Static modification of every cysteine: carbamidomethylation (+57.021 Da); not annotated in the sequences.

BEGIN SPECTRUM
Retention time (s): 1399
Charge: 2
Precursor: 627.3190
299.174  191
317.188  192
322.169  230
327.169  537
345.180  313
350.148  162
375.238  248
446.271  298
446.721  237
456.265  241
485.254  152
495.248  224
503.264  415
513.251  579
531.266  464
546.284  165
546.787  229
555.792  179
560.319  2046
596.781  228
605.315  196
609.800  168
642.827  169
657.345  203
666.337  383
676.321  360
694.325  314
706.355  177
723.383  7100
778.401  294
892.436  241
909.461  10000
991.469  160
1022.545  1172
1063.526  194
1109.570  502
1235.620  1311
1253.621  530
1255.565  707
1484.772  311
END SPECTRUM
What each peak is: y3 = 375.238; y4 = 446.271; y5 = 560.319; y6 = 723.383; y7 = 909.461; y8 = 1022.545; y9 = 1109.570; b4 = 345.180; b5 = 531.266; b6 = 694.325; y6-NH3 = 706.355; y7-NH3 = 892.436; y7-NH3++ = 446.721; y8-NH3++ = 503.264; y9-H2O++ = 546.284; y9-NH3++ = 546.787; b4-H2O = 327.169; b5-H2O = 513.251; b6-H2O = 676.321
Sequence: GSSIWYNATVR
Conf.: 99%
Mass error: +2.7 ppm
Share of listed intensity explained: 80%
Backbone bonds with an ion: 7 of 10
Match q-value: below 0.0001
Residues the ladder does not order: G1-S2, T9-R11

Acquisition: In terms of species, the sample is from Phytophthora nicotianae. Sample details: material: zoospore flagella membrane fraction; time: zoospore stage; medium: V8 liquid medium, then 2% water agar for 7 days, zoospores released in water; extract: membrane-enriched (Mem-PER), SDS-PAGE gel band in-gel tryptic digest. Proteins were proteolysed with trypsin. Note that the instrument was timsTOF Pro.